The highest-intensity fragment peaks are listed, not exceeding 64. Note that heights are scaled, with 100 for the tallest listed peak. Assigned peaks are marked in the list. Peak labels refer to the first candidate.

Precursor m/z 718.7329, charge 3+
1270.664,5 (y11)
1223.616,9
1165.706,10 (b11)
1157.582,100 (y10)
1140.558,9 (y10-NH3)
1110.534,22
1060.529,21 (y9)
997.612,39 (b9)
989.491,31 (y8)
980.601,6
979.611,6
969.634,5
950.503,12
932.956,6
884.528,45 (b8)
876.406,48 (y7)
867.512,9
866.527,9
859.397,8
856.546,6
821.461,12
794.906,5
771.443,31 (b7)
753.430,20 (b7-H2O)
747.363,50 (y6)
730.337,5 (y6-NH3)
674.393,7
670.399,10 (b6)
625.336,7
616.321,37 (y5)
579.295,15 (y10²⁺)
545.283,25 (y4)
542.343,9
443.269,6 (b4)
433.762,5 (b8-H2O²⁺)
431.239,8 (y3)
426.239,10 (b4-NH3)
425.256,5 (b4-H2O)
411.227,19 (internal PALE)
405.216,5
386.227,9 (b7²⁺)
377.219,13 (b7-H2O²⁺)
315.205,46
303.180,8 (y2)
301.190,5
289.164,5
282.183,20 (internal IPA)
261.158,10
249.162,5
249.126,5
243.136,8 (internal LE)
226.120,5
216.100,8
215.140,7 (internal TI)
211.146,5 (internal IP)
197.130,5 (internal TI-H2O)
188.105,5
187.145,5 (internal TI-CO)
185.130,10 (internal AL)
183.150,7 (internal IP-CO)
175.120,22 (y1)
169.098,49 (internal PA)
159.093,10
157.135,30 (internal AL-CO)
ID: KISNVQTIIPALEMANQQR (confidence 99%)
Modifications: none | Molecular formula: C92H160N28O29S | Calculated mass: 2153.1627 Da | Mass error: +6.6 ppm | Share of listed intensity explained: 75% | Cleavages seen: 14 of 18 | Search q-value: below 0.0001 | Source protein: Heat shock protein 60 (101741707, A0A8R2AFV9) | Species: Bombyx mori | Observed mass: 2153.177 Da

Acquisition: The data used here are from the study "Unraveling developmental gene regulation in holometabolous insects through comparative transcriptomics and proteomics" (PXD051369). The origin of the sample is Bombyx mori. Experimental condition: material: whole animal; time: egg, freshly laid (white); stage: egg. Protein cleavage by trypsin. Instrument: Orbitrap Exploris 480 (fragmentation by HCD).